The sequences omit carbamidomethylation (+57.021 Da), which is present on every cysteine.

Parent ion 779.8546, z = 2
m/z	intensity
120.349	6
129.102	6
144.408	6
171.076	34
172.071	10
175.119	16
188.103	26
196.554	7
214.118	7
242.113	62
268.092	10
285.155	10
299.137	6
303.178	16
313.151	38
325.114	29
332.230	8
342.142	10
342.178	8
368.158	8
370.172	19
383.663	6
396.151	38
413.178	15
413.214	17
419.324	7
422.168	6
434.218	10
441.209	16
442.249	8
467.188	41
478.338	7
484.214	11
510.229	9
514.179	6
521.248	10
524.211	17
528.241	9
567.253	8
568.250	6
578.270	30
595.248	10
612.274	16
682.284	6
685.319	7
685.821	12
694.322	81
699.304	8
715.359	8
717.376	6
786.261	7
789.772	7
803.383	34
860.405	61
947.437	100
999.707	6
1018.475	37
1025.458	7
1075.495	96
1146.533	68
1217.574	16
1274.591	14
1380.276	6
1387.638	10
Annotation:
175.119  y1
303.178  y3
434.218  y4
521.248  y5
578.270  y6
803.383  y8
860.405  y9
947.437  y10
1018.475  y11
1075.495  y12
1146.533  y13
1217.574  y14
1274.591  y15
1387.638  y16
694.322  y16^2
172.071  b2
342.142  b4
413.178  b5
484.214  b6
612.274  b8
699.304  b9
685.319  y16-18^2
268.092  b3-17
325.114  b4-17
396.151  b5-17
467.188  b6-17
524.211  b7-17
595.248  b8-17
682.284  b9-17
171.076  int P[+15.9949]G
242.113  int P[+15.9949]GA
313.151  int P[+15.9949]GAA
370.172  int SGPQ
441.209  int P[+15.9949]GAAGA
Best match: GNP[+15.9949]GAAGASGPQGSMGAR (prob. 85%)
Elemental formula: C60H99N23O24S; Calculated monoisotopic mass: 1557.6954 Da; Error: -0.5 ppm; Backbone bonds with an ion: 14 of 17; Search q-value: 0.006; Neutral mass: 1557.695 Da; Residues whose order the peaks leave open: G1-N2, P11-Q12, G16-A17

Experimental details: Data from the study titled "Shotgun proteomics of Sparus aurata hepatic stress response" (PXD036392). The sample derives from Sparus aurata. The sample: material: liver; trial: net handling; time: 45 days. Proteolytic enzyme: trypsin. Instrument: Q Exactive.